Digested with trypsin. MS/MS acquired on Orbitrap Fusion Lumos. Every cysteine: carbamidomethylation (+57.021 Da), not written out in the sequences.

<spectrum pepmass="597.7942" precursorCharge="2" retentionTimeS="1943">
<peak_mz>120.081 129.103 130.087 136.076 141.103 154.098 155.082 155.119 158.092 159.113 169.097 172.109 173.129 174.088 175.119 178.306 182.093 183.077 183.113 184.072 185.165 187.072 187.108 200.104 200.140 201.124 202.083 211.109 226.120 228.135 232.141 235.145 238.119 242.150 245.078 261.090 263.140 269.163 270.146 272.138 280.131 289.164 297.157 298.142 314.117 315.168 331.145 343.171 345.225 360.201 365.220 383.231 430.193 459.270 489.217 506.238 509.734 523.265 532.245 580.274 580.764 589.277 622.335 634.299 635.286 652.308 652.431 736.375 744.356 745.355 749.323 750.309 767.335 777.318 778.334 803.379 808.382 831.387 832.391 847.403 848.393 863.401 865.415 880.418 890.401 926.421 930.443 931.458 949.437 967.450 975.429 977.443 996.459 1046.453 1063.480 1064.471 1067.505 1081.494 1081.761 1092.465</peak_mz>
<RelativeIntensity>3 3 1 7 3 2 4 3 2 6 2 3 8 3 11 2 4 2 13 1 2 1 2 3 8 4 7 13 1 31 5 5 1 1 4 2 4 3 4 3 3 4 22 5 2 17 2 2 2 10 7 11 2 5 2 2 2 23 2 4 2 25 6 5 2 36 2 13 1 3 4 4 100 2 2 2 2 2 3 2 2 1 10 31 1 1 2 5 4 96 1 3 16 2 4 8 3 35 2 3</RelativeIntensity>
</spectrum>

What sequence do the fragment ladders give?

The precursor m/z of 597.7942 at charge 2+ translates to a neutral mass of 1193.574 Da.

y ladder from the C-terminus, baseline water + proton = 19.018:
y1 175.119: +156.101 = R
y2 289.164: +114.045 = N
y3 360.201: +71.037 = A
y4 523.265: +163.064 = Y
y5 652.308: +129.043 = E
y6 767.335: +115.027 = D
y7 880.418: +113.083 = L/I
y8 967.450: +87.032 = S
y9 1081.494: +114.044 = N
Difference between MH+ and the last y ion: 113.09 = L/I

In the b series, reading runs from the N-terminus and begins at a proton (1.007):
b2 228.135: +227.128 = a mass that would fit A + R, or L/I + N, or Q + V
b3 315.168: +87.033 = S

Sequence matched: INSIDEYANR (theoretical mass 1193.568 Da). Note that the steps do not separate L from I.

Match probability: 0.99
Assigned peaks: 767.34 [y6], 967.45 [y8], 652.31 [y5], 1081.49 [y9], 228.14 [b2], 880.42 [y7], 589.28 [precursor-NH3++], 523.27 [y4], 297.16 [b3-H2O], 315.17 [b3], 211.11 [b2-NH3], 183.11 [int. SI-H2O], 175.12 [y1], 360.20 [y3], 1064.47 [y9-NH3], 200.14 [a2], 173.13 [int. SI-CO], 136.08 [imm Y], 202.08 [int. NS], 298.14 [b3-NH3], 634.30 [y5-H2O], 750.31 [y6-NH3], 949.44 [y8-H2O], 1063.48 [y9-H2O], 749.32 [y6-H2O], 245.08 [int. DE], 201.12 [int. SI], 289.16 [y2], 272.14 [y2-NH3], 174.09 [int. NS-CO], 430.19 [int. NSID], 158.09 [y1-NH3], 506.24 [y4-NH3], 343.17 [y3-NH3], 532.25 [y9-H2O++], 635.29 [y5-NH3], 863.40 [y7-NH3], 184.07 [int. NS-H2O]
Likely also present: QAMENYNIGR [z=2] - 200.10 [b2], 232.14 [y2], 331.15 [b3], 345.23 [y3], 459.27 [y4], 622.34 [y5], 736.38 [y6], 865.42 [y7], 996.46 [y8], 1067.51 [y9]